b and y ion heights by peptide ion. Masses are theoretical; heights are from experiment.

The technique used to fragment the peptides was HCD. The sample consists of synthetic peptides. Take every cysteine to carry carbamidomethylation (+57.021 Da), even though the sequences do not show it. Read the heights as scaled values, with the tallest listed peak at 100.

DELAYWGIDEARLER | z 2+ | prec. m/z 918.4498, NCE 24
175.119 21 y1
245.077 5 b2
358.161 9 b3
417.246 3 y3
429.198 12 b4
529.783 3 y9++
592.261 9 b5
622.823 6 y10++
644.384 8 y5
704.354 6 y11++
739.873 5 y12++
773.426 40 y6
778.341 8 b6
796.415 30 y13++
835.362 5 b7
860.936 100 y14++
888.453 7 y7
948.446 5 b8
1058.559 5 y9
1063.473 7 b9
1244.638 2 y10
1661.781 11 b14

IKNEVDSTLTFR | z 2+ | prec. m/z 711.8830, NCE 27
175.119 6 y1
242.186 36 b2
322.187 4 y2
356.229 12 b3
423.235 8 y3
485.272 9 b4
536.319 5 y4
584.340 10 b5
591.293 1 y10++
637.367 5 y5
655.341 63 y11++
699.367 9 b6
724.399 26 y6
786.399 1 b7
839.426 45 y7
887.447 1 b8
938.494 32 y8
1000.531 2 b9
1067.537 22 y9
1101.579 1 b10
1181.580 100 y10
1248.647 1 b11
1309.675 1 y11

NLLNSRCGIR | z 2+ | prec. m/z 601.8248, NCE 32
175.119 100 y1
228.134 88 b2
288.203 10 y2
331.182 4 y5++
341.218 34 b3
345.224 12 y3
374.698 10 y6++
431.719 8 y7++
455.261 3 b4
488.261 18 y8++
505.255 22 y4
514.769 3 b9++
542.293 3 b5
544.803 11 y9++
698.394 10 b6
748.388 3 y6
858.425 4 b7
862.431 10 y7
915.447 16 b8
975.515 6 y8
1028.531 36 b9

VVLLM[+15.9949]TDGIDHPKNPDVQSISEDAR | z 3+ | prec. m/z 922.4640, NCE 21
199.144 72 b2
246.156 100 y2
312.228 77 b3
361.183 4 y3
425.312 30 b4
572.348 21 b5
577.258 14 y5
608.794 23 y11++
665.815 6 y12++
673.395 6 b6
690.342 7 y6
718.384 19 b13++
775.406 28 b14++
777.374 17 y7
778.389 87 y14++
788.422 25 b7
845.444 5 b8
846.919 43 y15++
881.446 34 b16++
904.432 40 y16++
905.432 41 y8
960.974 6 y17++
989.485 65 y18++
995.009 7 b18++
1004.501 24 y9
1038.525 4 b19++
1046.998 33 y19++
1073.555 14 b10
1095.067 5 b20++
1097.522 67 y20++
1171.040 96 y21++
1210.614 25 b11
1216.580 29 y11
1227.582 59 y22++
1260.618 66 b23++
1284.124 60 y23++
1330.623 8 y12

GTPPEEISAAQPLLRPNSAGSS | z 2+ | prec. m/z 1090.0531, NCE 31
611.267 2 b6
619.268 5 y7
724.351 8 b7
775.369 8 y8
886.471 2 b17++
888.453 3 y9
962.492 2 y19++
1001.537 2 y10
1011.019 100 y20++
1098.590 35 y11
1226.649 9 y12
1297.686 15 y13
1368.723 7 y14
1455.755 20 y15
1568.839 7 y16
1697.882 2 y17
1923.977 3 y19

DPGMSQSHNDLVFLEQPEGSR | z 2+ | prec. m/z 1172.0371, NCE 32
175.119 8 y1
213.087 6 b2
262.151 3 y2
270.108 17 b3
319.172 25 y3
401.149 7 b4
488.181 5 b5
545.268 55 y5
616.240 4 b6
673.326 40 y6
703.272 5 b7
802.369 25 y7
820.905 5 y14++
840.331 9 b8
864.421 4 y15++
915.453 22 y8
954.373 15 b9
971.966 12 y17++
1037.487 8 y18++
1062.521 63 y9
1065.997 13 y19++
1114.524 100 y20++
1161.590 26 y10
1182.484 7 b11
1274.674 23 y11
1281.553 10 b12
1389.701 11 y12
1428.621 6 b13
1503.744 27 y13
1640.803 13 y14
1727.835 14 y15
1942.925 4 y17

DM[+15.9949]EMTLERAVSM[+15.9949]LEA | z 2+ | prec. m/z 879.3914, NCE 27
219.098 5 y2
263.070 32 b2
332.182 28 y3
392.112 50 b3
479.217 10 y4
523.153 16 b4
547.236 14 b9++
566.249 23 y5
596.770 17 b10++
624.200 9 b5
640.286 16 b11++
713.804 41 b12++
770.346 20 b13++
834.867 10 b14++
892.456 10 y8
1021.498 18 y9
1022.428 11 b8
1093.465 11 b9
1134.582 12 y10
1192.534 100 b10
1235.630 20 y11
1279.566 19 b11
1426.601 9 b12

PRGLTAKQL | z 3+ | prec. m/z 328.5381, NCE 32
127.584 45 b2++
132.102 29 y1
156.095 29 b3++
212.637 3 b4++
254.161 64 b2
260.160 26 y2
263.161 5 b5++
298.679 1 b6++
311.183 100 b3
362.727 3 b7++
388.255 25 y3
424.267 92 b4
426.756 10 b8++
459.293 15 y4
525.314 28 b5
560.340 3 y5
596.352 31 b6
724.446 24 b7

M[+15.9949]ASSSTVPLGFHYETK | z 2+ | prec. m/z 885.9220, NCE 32
147.113 2 y1
219.080 43 b2
248.160 5 y2
306.112 8 b3
377.203 3 y3
393.144 6 b4
480.176 3 b5
540.266 8 y4
546.280 4 y9++
616.292 3 b12++
677.325 15 y5
824.394 5 y6
881.415 12 y7
994.499 6 y8
1091.552 100 y9
1190.620 12 y10
1291.668 7 y11
1378.700 7 y12
1465.732 8 y13
1552.764 7 y14

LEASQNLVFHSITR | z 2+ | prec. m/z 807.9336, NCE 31
175.119 13 y1
243.134 50 b2
276.167 10 y2
314.171 16 b3
389.251 7 y3
401.203 4 b4
476.283 37 y4
529.262 3 b5
543.806 3 y9++
607.836 6 y10++
613.342 51 y5
643.305 8 b6
651.352 17 y11++
686.870 35 y12++
751.392 13 y13++
756.389 8 b7
760.410 100 y6
855.457 2 b8
859.478 84 y7
972.562 37 y8
1086.605 57 y9
1139.584 5 b10
1214.664 20 y10
1301.696 21 y11
1372.733 19 y12

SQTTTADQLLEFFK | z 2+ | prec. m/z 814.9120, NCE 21
147.113 17 y1
216.098 100 b2
294.181 22 y2
317.146 36 b3
418.193 11 b4
441.250 30 y3
519.241 6 b5
570.292 33 y4
590.278 11 b6
683.376 12 y5
707.367 11 y12++
796.460 12 y6
924.519 14 y7
1039.546 32 y8
1059.532 60 b10
1110.583 39 y9
1188.574 8 b11
1211.631 30 y10
1312.678 30 y11
1413.726 41 y12